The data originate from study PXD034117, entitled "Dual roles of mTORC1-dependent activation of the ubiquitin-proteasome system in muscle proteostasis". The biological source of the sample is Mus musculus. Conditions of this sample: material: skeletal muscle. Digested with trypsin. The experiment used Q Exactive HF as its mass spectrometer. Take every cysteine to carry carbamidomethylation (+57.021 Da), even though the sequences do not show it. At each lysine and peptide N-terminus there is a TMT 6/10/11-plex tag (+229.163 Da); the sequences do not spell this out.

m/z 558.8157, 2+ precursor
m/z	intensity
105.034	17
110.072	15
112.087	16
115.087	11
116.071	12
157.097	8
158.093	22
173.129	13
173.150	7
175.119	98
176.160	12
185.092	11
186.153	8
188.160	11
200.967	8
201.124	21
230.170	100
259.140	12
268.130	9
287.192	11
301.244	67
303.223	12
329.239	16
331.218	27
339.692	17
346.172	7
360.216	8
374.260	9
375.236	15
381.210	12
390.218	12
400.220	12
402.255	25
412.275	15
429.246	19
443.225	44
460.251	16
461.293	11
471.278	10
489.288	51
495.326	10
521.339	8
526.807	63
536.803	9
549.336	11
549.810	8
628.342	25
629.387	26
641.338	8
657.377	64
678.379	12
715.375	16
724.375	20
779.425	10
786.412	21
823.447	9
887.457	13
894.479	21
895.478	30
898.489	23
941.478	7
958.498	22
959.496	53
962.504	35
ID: TASPAPSTR (99%)
Precursor mass error: +2.7 ppm
Share of listed intensity explained: 47%
Bond coverage: 5 of 8
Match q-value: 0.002
Protein: PDZ and LIM domain protein 1 (Pdlim1, O70400)
Taxon: Mus musculus
Measured neutral mass: 1115.617 Da
Peptide ends: one end was not made by the enzyme
What each peak is:
whole tag 230.170
y1 175.119
b5 657.377
b3 489.288
y4-NH3 443.225
b1 331.218
a5 629.387
y6 628.342
b2 402.255
y1-NH3 158.093
y8 786.412
y4 460.251
y7 715.375
Imm-R-NH3 112.087
y2-NH3 259.140
a1 303.223
a3 461.293
b3-H2O 471.278
a2 374.260
b7-H2O 823.447
precursor-H2O++ 549.810
y3-NH3 346.172